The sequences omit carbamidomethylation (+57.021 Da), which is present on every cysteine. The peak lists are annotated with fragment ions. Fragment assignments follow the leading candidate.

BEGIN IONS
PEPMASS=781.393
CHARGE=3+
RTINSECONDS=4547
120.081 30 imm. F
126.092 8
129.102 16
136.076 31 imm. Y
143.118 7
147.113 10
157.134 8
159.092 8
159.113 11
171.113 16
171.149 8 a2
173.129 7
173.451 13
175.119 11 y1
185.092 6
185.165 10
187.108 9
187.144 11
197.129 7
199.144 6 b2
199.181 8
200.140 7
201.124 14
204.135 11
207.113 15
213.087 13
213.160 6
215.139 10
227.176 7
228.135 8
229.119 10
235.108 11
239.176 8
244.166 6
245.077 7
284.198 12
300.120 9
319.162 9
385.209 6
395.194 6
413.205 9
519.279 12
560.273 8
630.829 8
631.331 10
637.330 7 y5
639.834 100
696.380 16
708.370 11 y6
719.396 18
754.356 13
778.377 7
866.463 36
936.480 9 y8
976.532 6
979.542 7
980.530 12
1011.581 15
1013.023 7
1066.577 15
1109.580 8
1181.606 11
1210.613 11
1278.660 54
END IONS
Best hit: VVFDQVGTPTYAQDLADAIYR
Match probability: 90%
Mods: none
Share of listed intensity explained: 14%
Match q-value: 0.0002

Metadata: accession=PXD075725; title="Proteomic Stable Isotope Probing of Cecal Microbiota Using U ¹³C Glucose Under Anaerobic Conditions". Conditions of this sample: organism: mouse cecal microbiota; treatment: 100% U-13C glucose labelling; medium: deoxygenated M9 medium with 0.3 g/L sodium thioglycolate; setting: anaerobic incubation. Cleaved with trypsin. The instrument in this experiment was Orbitrap Fusion Lumos; ions were fragmented by HCD.